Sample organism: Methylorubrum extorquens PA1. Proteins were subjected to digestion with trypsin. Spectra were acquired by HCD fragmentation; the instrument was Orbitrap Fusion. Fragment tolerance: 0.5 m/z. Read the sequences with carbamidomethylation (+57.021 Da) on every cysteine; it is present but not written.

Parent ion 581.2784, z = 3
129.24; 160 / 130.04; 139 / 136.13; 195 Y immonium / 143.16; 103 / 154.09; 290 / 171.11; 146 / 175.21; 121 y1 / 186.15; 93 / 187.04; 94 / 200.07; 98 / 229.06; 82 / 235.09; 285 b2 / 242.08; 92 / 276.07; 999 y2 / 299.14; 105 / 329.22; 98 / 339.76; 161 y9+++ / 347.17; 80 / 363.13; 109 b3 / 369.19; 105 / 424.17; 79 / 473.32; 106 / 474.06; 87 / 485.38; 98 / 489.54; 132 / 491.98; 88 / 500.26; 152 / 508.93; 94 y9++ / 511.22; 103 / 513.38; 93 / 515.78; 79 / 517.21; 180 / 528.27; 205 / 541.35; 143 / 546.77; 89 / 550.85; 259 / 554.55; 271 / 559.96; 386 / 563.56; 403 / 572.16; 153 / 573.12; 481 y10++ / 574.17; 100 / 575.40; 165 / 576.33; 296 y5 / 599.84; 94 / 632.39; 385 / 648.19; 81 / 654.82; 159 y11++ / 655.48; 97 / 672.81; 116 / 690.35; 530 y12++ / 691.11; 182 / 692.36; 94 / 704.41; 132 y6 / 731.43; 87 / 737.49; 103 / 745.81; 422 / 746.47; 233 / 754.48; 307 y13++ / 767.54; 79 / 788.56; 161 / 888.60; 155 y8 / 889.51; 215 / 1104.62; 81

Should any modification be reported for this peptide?
Yes. What should be reported: oxidation on M2.

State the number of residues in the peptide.
It has 15 residues.

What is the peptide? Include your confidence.
1. SM(+15.99)QAYEQALKGQDTR (confidence 0.99)

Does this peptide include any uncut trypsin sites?
Yes: after K10 (1 in all).